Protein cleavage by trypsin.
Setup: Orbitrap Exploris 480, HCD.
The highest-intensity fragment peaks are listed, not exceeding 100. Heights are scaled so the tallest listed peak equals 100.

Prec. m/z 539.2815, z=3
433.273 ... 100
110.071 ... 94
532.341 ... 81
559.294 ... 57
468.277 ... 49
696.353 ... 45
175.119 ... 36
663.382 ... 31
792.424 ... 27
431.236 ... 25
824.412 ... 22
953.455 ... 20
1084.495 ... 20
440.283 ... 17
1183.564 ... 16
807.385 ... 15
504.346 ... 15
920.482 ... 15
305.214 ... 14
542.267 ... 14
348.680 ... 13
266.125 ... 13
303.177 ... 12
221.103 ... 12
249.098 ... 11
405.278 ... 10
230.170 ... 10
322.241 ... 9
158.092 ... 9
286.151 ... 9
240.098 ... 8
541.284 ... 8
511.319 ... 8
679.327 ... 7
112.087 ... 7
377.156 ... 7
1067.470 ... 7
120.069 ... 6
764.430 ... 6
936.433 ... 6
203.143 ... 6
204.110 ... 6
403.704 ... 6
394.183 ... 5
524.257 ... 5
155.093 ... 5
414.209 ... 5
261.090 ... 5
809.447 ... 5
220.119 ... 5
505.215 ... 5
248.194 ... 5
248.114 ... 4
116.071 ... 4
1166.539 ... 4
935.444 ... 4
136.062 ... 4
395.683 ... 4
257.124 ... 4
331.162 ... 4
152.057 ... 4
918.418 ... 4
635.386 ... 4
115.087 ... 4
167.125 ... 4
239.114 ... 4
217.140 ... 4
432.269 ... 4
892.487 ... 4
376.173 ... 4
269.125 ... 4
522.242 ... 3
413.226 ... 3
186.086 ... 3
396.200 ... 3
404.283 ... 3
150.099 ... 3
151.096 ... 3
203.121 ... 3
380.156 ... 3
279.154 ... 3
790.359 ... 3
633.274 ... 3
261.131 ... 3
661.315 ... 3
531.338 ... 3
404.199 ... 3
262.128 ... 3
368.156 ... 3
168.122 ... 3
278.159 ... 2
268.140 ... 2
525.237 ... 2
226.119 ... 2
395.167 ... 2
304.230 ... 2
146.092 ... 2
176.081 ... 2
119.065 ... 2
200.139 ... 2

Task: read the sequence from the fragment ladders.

The neutral mass of the precursor (m/z 539.2815, 3+) is 1614.823 Da.

y ladder as read from the C-terminus, with water plus a proton (19.018) as the base:
y1 175.119: +156.101 = R
y2 303.177: +128.058 = Q
y3 431.236: +128.059 = Q
y4 559.294: +128.058 = Q
y5 696.353: +137.059 = H
y6 824.412: +128.059 = Q
y7 953.455: +129.043 = E
y8 1084.495: +131.040 = M
y9 1183.564: +99.069 = V
The last y ion falls 432.27 short of MH+, which corresponds to Q with the terminal +304.21

b series, N-terminal residue first, counted from a proton (1.007):
b1 433.273: +432.266 = Q with the terminal +304.21
b2 532.341: +99.068 = V
b3 663.382: +131.041 = M
b4 792.424: +129.042 = E
b5 920.482: +128.058 = Q

The matched sequence, (tmtpro)-QVMEQHQQQR, has a theoretical mass of 1614.822 Da.

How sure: very high
Identified fragments: 110.071 = imm H, 112.087 = imm R-NH3, 158.092 = y1-NH3, 175.119 = y1, 257.124 = internal QQ, 261.090 = internal ME, 266.125 = internal QH, 286.151 = y2-NH3, 303.177 = y2, 305.214 = whole tag, 348.680 = y5++, 377.156 = internal EQH-H2O, 394.183 = internal QHQ, 395.167 = internal EQH, 404.199 = y6-NH3++, 405.278 = a1, 413.226 = y3-H2O, 414.209 = y3-NH3, 431.236 = y3, 433.273 = b1, 504.346 = a2, 522.242 = internal QHQQ, 532.341 = b2, 541.284 = y4-H2O, 542.267 = y4-NH3, 559.294 = y4, 635.386 = a3, 663.382 = b3, 679.327 = y5-NH3, 696.353 = y5, 764.430 = a4, 792.424 = b4, 807.385 = y6-NH3, 824.412 = y6, 892.487 = a5, 920.482 = b5, 935.444 = y7-H2O, 936.433 = y7-NH3, 953.455 = y7, 1067.470 = y8-NH3, 1084.495 = y8, 1166.539 = y9-NH3, 1183.564 = y9